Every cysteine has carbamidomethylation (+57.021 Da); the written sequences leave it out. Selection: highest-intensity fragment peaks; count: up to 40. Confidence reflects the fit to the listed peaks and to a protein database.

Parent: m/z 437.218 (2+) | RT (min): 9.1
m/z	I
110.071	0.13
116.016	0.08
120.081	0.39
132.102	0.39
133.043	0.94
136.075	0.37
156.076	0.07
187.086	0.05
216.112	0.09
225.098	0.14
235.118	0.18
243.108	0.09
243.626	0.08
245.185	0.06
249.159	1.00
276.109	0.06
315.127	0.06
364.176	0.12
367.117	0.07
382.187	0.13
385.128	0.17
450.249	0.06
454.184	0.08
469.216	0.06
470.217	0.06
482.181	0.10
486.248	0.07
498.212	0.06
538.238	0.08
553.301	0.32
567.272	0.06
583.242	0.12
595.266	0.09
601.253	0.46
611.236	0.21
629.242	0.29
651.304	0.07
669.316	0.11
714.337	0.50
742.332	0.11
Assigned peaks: 110.071: imm(H), 120.081: imm(F), 132.102: y1, 133.043: imm(C(cam)), 245.185: y2, 315.127: b5^2, 364.176: b3-H2O, 367.117: internal-HSC-H2O, 382.187: b3, 385.128: internal-HSC, 469.216: b4, 482.181: internal-PHSC, 498.212: internal-HSCL, 595.266: internal-PHSCL, 601.253: a5, 611.236: b5-H2O, 629.242: b5, 714.337: a6, 742.332: b6
Shortlist:
- FPHSCLL	high, 95%
Mods: only the fixed ones; Molecular formula: C40H60N10O10S; Monoisotopic mass: 872.4215 Da; Intensity explained: 57%; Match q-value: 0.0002; Residues whose order the peaks leave open: F1-H3

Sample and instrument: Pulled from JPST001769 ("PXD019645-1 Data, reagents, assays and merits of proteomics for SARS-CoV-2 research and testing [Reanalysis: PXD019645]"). enzyme=trypsin. The instrument used was Orbitrap Fusion Lumos.